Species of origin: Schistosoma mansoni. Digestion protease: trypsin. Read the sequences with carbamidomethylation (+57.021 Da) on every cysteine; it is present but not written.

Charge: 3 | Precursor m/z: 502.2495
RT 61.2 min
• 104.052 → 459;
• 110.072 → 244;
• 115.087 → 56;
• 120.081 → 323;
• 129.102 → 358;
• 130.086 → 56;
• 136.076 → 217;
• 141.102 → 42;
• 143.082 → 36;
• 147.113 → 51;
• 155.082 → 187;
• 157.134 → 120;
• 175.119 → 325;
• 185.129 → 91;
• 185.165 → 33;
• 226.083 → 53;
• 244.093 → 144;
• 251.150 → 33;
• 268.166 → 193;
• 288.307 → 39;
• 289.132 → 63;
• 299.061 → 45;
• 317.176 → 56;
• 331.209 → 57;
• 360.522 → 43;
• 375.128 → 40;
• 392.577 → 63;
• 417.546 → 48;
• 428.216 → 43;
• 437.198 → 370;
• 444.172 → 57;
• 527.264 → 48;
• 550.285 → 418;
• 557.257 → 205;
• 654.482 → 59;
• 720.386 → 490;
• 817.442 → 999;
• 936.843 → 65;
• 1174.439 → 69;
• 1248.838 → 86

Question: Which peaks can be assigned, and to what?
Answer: y1 (175.119), y3 (437.198), y4 (550.285), y6 (720.386), y7 (817.442), b2 (185.129), b4 (428.216), b5 (557.257), y2-17 (289.132), a2 (157.134), internal PG (155.082), internal EN-18 (226.083), internal EN (244.093), internal PGL (268.166), internal AENE (444.172), Imm-M (104.052)

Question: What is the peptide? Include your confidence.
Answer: LAENEMPGLIMMR
Estimated confidence: very high

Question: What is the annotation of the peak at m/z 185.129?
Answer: The m/z 185.129 peak is b2, meaning the first 2 residues (LA), charge 1+.

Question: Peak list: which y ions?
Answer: y1, y3, y4, y6 and y7.

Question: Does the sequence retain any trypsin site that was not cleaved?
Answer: Missed cleavages: none.